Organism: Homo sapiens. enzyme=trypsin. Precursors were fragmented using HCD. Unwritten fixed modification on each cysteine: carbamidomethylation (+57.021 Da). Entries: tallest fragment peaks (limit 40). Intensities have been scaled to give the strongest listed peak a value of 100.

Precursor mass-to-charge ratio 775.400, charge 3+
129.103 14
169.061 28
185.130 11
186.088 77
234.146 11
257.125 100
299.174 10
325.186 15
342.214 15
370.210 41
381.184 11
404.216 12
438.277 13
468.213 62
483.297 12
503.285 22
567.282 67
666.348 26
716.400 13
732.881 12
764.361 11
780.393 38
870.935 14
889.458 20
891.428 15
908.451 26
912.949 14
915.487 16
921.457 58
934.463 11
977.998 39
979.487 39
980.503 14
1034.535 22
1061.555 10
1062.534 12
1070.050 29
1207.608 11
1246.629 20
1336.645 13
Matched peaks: 129.10 is y1-H2O; 169.06 is b2-NH3; 185.13 is int(AL); 186.09 is b2; 234.15 is y2; 257.13 is b3; 299.17 is int(VAQ); 342.21 is a4; 370.21 is b4; 381.18 is y3; 404.22 is y4-CH4SO; 468.21 is y4; 483.30 is b5; 503.29 is y5-CH4SO; 567.28 is y5; 666.35 is y6; 716.40 is y7-CH4SO; 732.88 is y13++; 780.39 is y7; 870.94 is y15++; 889.46 is y16-CH4SO++; 891.43 is y8-NH3; 908.45 is y8; 912.95 is y16-NH3++; 915.49 is y9-CH4SO; 921.46 is y16++; 978.00 is y17++; 979.49 is y9; 1034.54 is y18++; 1061.56 is y19-NH3++; 1070.05 is y19++; 1207.61 is y11; 1246.63 is b11; 1336.65 is y12
Candidate sequences:
* GQALITFEKEEVAQNVVSM[+15.9949]SK (very high, 99%)
Molecular formula: C100H166N26O35S; Intensity explained: 93%; Cleavages seen: 17 of 20; Source protein: N-myc-interactor (NMI, Q13287); Position in protein: 103-123; Taxon: Homo sapiens; Measured neutral mass: 2323.178 Da; Residues whose order the peaks leave open: G1-Q2, F7-E8, S20-K21